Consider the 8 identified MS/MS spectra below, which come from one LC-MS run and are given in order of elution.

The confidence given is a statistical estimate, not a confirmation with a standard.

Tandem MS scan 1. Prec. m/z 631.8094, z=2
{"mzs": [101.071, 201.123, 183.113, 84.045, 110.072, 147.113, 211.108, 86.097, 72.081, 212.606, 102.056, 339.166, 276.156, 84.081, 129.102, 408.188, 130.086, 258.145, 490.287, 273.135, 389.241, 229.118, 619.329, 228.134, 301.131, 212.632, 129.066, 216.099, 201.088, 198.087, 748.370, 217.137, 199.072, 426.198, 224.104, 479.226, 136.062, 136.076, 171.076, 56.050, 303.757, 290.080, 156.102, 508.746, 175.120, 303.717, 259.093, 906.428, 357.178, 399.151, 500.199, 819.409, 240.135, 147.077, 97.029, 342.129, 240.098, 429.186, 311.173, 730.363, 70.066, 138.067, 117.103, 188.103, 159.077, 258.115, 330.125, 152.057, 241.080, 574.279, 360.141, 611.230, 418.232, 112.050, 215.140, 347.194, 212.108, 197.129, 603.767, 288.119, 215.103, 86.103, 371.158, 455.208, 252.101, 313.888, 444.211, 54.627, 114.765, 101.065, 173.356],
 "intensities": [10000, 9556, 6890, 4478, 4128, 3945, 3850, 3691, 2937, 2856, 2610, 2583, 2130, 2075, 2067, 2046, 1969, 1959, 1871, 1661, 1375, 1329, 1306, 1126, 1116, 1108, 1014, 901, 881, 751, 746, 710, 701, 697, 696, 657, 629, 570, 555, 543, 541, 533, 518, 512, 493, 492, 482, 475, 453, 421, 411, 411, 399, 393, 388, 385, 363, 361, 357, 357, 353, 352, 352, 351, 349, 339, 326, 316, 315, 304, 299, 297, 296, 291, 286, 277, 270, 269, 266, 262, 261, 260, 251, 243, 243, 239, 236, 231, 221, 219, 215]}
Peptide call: EVQSAEETLEK (confidence 0.99)
Error: +0.4 ppm; Share of listed intensity explained: 64%; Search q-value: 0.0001; Protein's organism: Fructobacillus tropaeoli
Ion assignments:
101.071	imm(Q)
201.123	a2
84.045	imm(E-H2O)
147.113	y1
211.108	b2-H2O
86.097	imm(L/I)
72.081	imm(V)
102.056	a1
339.166	b3-H2O
276.156	y2
84.081	imm(K-NH3)
129.102	y1-H2O
130.086	y1-NH3
258.145	y2-H2O
490.287	y4
389.241	y3
229.118	b2
619.329	y5
228.134	int VQ
216.099	int QS
201.088	int AE
198.087	int QS-H2O
748.370	y6
426.198	b4-H2O
508.746	y9-H2O(2+)
259.093	int EE
357.178	b3
819.409	y7
342.129	int EET-H2O
730.363	y6-H2O
188.103	int QS-CO
159.077	int SA
241.080	int EE-H2O
360.141	int EET
215.140	int TL
197.129	int TL-H2O
288.119	int SAE
444.211	b4

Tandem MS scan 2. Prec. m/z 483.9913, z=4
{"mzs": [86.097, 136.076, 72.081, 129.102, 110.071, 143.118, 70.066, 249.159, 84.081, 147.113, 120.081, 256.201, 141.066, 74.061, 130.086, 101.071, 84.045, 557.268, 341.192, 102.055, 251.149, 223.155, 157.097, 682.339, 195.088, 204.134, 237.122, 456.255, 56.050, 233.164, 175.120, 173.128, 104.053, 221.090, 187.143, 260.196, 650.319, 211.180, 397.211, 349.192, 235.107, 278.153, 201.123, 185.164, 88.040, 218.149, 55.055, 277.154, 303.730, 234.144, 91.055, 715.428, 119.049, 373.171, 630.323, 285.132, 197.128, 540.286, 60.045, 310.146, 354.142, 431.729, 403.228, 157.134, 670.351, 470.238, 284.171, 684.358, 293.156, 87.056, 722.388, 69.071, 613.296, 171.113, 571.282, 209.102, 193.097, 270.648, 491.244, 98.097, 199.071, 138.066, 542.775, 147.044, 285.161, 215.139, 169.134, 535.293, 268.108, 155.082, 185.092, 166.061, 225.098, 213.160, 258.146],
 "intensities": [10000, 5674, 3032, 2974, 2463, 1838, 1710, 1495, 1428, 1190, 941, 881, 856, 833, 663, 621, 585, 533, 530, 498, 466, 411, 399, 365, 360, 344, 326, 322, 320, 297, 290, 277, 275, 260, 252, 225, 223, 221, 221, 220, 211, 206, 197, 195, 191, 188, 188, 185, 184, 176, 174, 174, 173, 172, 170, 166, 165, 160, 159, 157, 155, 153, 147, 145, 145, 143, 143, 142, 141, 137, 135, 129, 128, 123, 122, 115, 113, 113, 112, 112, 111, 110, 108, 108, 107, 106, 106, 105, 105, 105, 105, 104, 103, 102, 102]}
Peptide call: LYGVQFHSETTLSEHGK (confidence 0.99)
Error: -0.9 ppm; Share of listed intensity explained: 70%; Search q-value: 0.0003; Protein's organism: Fructobacillus tropaeoli
Ion assignments:
86.097	imm(L/I)
136.076	imm(Y)
72.081	imm(V)
129.102	y1-H2O
110.071	imm(H)
249.159	a2
84.081	imm(K-NH3)
147.113	y1
120.081	imm(F)
74.061	y1(2+)
130.086	y1-NH3
101.071	imm(Q)
84.045	imm(E-H2O)
557.268	y5
341.192	y3
102.055	imm(E)
157.097	int GV
195.088	int HG
204.134	y2
173.128	int LS-CO
221.090	int YG
187.143	int TL-CO
201.123	int LS
277.154	b2
285.132	int FH
197.128	int TL-H2O
60.045	imm(S)
354.142	int HSE
670.351	y6
470.238	y4
613.296	y11(2+)
193.097	int YG-CO
215.139	int TL
225.098	int HS
Looks chimeric with: ANKQELIDSVAMK (3+, m/z 482.93): y2 278.153, y3 349.192, y5 535.293, b5 571.282, y6 650.319

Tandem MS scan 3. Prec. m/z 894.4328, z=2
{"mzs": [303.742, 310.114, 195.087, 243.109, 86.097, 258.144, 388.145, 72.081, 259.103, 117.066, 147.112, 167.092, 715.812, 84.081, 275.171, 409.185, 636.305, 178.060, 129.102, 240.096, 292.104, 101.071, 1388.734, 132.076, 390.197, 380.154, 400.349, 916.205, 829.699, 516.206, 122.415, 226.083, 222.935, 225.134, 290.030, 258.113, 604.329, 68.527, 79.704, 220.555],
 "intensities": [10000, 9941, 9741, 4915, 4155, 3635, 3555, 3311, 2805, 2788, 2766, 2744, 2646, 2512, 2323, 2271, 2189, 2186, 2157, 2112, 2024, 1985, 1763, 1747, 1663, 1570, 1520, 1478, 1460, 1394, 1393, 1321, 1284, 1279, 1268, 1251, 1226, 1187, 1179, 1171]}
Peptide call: GHDVNLTIYGAGAEDQK (confidence 0.90)
Error: +1.4 ppm; Share of listed intensity explained: 49%; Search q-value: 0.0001
Ion assignments:
310.114	b3
195.087	b2
86.097	imm(L/I)
258.144	y2-NH3
72.081	imm(V)
147.112	y1
167.092	a2
84.081	imm(K-NH3)
275.171	y2
409.185	b4
636.305	b6
129.102	y1-H2O
292.104	b3-H2O
101.071	imm(Q)
390.197	y3

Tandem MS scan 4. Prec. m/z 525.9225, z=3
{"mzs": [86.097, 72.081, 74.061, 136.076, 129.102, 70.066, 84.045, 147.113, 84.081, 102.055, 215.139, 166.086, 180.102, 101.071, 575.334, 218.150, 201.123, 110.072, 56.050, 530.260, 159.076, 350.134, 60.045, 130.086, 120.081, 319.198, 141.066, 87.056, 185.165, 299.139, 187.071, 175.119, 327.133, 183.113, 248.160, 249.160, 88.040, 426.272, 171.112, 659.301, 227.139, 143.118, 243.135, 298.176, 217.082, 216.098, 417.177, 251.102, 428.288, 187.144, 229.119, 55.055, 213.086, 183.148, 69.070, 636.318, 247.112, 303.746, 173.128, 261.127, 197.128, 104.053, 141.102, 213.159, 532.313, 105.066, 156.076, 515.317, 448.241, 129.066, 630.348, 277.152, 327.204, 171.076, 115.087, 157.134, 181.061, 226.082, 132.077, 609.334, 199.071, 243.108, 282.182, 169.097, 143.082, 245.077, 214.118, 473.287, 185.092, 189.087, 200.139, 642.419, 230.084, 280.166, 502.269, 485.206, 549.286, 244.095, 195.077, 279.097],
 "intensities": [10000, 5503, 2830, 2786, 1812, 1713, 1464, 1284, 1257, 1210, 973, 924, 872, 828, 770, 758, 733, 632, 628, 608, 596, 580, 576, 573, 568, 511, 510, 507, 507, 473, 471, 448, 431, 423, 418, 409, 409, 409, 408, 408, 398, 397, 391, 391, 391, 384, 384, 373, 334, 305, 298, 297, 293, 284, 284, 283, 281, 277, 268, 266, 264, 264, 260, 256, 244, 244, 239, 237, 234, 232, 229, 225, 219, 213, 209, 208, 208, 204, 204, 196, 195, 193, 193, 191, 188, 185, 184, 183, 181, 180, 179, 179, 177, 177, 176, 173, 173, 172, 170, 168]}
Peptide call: ADYYLVTNSTEATK (confidence 0.99)
Error: -0.5 ppm; Share of listed intensity explained: 61%; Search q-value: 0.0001
Ion assignments:
86.097	imm(L/I)
72.081	imm(V)
74.061	y1(2+)
136.076	imm(Y)
129.102	y1-H2O
84.045	imm(E-H2O)
147.113	y1
84.081	imm(K-NH3)
102.055	imm(E)
201.123	int VT
159.076	a2
350.134	b3
60.045	imm(S)
130.086	y1-NH3
319.198	y3
87.056	imm(N)
185.165	int LV-CO
299.139	int YY-CO
187.071	b2
327.133	int YY
183.113	int VT-H2O
248.160	y2
88.040	imm(D)
216.098	int TN
251.102	int DY-CO
636.318	y6
173.128	int VT-CO
213.159	int LV
448.241	y4
171.076	int ST-H2O
189.087	int ST
549.286	y5
279.097	int DY

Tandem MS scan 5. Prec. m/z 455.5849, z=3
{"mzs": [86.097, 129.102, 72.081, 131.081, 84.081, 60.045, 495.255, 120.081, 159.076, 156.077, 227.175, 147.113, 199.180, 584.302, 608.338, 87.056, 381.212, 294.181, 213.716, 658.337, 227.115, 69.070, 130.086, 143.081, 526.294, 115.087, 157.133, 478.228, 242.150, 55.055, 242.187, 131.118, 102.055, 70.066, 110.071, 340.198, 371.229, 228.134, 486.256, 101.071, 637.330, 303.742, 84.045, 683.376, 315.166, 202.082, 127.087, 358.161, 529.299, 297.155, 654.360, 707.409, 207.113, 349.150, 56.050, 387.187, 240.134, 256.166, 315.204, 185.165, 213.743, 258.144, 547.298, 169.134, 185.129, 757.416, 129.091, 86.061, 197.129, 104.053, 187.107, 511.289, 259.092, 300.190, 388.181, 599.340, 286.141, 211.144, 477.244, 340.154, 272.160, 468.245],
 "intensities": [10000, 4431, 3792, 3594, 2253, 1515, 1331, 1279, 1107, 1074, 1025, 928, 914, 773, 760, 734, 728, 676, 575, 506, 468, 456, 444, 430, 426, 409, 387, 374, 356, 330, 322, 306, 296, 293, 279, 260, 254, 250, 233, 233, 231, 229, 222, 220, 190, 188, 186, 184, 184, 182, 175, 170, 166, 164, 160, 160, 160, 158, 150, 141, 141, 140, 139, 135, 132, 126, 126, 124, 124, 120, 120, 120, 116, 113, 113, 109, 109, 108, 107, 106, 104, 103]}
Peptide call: SAIKEEVINSFK (confidence 0.99)
Error: -1.4 ppm; Share of listed intensity explained: 76%; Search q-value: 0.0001; Protein's organism: Fructobacillus tropaeoli
Ion assignments:
86.097	imm(L/I)
129.102	y1-H2O
72.081	imm(V)
131.081	a2
84.081	imm(K-NH3)
60.045	a1
495.255	y4
120.081	imm(F)
159.076	b2
147.113	y1
608.338	y5
87.056	imm(N)
381.212	y3
294.181	y2
658.337	b6
130.086	y1-NH3
157.133	int AI-CO
478.228	y4-NH3
242.187	int IK
102.055	imm(E)
371.229	int IKE
228.134	int IN
486.256	int KEEV
84.045	imm(E-H2O)
315.166	int INS
202.082	int NS
358.161	int EEV
529.299	b5
297.155	int INS-H2O
707.409	y6
349.150	int NSF
387.187	int KEE
240.134	int KE-H2O
258.144	int KE
547.298	y9(2+)
185.129	int AI
757.416	b7
511.289	b5-H2O
259.092	int EE
477.244	y4-H2O
272.160	b3

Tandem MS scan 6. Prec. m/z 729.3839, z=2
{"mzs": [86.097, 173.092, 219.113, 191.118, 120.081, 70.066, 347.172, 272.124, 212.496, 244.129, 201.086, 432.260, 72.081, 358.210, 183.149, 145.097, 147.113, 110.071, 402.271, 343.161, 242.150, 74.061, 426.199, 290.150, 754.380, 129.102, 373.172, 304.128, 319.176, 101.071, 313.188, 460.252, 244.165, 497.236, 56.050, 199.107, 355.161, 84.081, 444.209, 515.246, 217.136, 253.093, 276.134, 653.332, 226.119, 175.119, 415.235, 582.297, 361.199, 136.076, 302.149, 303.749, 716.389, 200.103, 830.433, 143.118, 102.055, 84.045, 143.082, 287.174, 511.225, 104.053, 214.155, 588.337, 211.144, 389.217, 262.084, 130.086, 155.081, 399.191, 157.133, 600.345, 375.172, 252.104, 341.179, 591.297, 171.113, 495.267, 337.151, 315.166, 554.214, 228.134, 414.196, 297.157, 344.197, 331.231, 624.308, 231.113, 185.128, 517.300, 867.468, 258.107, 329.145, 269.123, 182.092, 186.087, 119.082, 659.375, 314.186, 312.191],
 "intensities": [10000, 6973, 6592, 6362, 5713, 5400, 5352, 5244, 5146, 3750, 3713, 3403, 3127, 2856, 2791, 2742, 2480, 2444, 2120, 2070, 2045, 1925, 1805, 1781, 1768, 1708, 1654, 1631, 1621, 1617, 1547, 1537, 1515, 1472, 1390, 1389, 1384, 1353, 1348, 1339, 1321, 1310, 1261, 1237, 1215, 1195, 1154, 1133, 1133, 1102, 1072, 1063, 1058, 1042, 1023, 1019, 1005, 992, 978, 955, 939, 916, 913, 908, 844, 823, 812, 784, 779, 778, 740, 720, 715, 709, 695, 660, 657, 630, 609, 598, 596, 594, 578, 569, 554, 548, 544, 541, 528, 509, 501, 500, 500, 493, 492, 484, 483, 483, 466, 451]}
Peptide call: AFAGIMITASHNPK (confidence 0.99)
Error: +2.5 ppm; Share of listed intensity explained: 45%; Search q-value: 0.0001
Ion assignments:
86.097	imm(L/I)
219.113	b2
191.118	a2
120.081	imm(F)
70.066	imm(P)
347.172	b4
432.260	a5
358.210	y3
147.113	y1
110.071	imm(H)
242.150	int AGI
74.061	imm(T)
290.150	b3
754.380	y7
129.102	y1-H2O
319.176	a4
460.252	b5
244.165	y2
84.081	imm(K-NH3)
276.134	int FAG
653.332	y6
415.235	int GIMI
582.297	y5
104.053	imm(M)
389.217	int FAGI
130.086	y1-NH3
341.179	y3-NH3
591.297	b6
495.267	y4
867.468	y8

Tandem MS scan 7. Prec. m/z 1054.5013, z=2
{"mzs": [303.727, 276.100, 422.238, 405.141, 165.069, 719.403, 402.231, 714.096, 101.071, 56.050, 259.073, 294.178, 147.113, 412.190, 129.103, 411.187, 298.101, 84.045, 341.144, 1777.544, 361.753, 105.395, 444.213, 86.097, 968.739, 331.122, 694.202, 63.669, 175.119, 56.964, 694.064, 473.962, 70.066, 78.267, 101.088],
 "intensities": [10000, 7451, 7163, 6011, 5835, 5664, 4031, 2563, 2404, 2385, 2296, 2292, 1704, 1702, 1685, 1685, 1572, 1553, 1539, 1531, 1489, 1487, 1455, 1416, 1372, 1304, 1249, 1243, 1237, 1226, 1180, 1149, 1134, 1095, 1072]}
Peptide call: M(+15.99)QESDQLPQTSQPSIGAFK (confidence 0.90)
Error: -0.5 ppm; Share of listed intensity explained: 48%; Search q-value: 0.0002
Ion assignments:
276.100	b2
422.238	y4
405.141	b3
719.403	y7
101.071	imm(Q)
259.073	b2-NH3
294.178	y2
147.113	y1
129.103	y1-H2O
84.045	imm(E-H2O)
341.144	b3-CH4SO
86.097	imm(L/I)
331.122	int SDQ
70.066	imm(P)

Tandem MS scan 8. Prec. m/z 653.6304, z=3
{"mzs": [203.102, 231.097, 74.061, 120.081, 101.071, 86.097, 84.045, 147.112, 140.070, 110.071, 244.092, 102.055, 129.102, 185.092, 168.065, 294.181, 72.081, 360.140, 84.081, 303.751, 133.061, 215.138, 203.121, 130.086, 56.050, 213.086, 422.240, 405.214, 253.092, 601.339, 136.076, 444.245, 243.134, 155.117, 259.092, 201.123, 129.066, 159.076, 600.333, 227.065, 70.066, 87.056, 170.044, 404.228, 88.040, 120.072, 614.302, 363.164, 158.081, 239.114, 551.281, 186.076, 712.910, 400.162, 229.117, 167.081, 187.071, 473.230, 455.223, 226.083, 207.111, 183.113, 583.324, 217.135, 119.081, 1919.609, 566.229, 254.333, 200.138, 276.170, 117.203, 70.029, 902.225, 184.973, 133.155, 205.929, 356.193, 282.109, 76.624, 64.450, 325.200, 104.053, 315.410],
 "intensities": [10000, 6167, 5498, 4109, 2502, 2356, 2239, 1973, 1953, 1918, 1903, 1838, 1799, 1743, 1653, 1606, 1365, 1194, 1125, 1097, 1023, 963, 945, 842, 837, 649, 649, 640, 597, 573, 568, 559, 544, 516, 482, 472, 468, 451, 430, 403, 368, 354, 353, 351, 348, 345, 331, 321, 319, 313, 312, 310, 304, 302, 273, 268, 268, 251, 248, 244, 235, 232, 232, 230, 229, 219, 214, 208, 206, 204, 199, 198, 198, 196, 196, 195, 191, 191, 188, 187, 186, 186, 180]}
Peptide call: TEELFDHTSSNFEQFK (confidence 0.90)
Error: -0.0 ppm; Share of listed intensity explained: 67%; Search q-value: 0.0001; Protein's organism: Fructobacillus tropaeoli
Ion assignments:
203.102	a2
231.097	b2
74.061	y1(2+)
120.081	imm(F)
101.071	imm(Q)
86.097	imm(L/I)
84.045	imm(E-H2O)
147.112	y1
110.071	imm(H)
102.055	imm(E)
129.102	y1-H2O
294.181	y2
360.140	b3
84.081	imm(K-NH3)
215.138	int EL-CO
130.086	y1-NH3
213.086	b2-H2O
422.240	y3
405.214	y3-NH3
253.092	int DH
243.134	int EL
259.092	int EE
87.056	imm(N)
404.228	y3-H2O
88.040	imm(D)
239.114	int HT
551.281	y4
400.162	int FDH
473.230	b4
276.170	y2-H2O

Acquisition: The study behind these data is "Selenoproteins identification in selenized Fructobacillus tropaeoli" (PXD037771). Organism of origin: Fructobacillus tropaeoli. Sample details: strain: CRL 2034; material: cell-free extract; medium: MRSf; time: 24 h growth; extract: size-exclusion chromatography selenium peak fraction, trypsin digest. Proteins were cut into peptides with trypsin. MS instrument: Q Exactive HF | fragmentation: HCD.